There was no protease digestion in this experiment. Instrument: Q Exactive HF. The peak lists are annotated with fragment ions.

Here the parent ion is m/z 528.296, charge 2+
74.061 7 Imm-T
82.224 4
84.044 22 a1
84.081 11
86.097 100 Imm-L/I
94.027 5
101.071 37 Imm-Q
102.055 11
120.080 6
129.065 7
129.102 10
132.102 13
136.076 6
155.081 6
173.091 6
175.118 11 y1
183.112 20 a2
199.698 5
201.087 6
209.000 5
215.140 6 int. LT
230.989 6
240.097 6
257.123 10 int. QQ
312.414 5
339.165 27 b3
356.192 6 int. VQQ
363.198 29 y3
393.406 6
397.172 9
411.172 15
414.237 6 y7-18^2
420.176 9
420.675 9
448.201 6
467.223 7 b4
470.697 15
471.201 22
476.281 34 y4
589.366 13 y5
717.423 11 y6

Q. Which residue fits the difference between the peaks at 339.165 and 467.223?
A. Subtraction gives 128.058, which matches the residue mass of glutamine (Q) (128.059).

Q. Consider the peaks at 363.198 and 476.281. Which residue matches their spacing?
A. gap=113.083; residue=leucine or isoleucine (L/I); residue mass=113.084

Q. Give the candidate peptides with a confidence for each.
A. [Gln->pyro-Glu]-QVQQILTSR
Confidence: 99%

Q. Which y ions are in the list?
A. y1, y3, y4, y5 and y6.

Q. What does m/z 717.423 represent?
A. At m/z 717.423: y6, corresponding to the last 6 residues (QILTSR), charge 1+.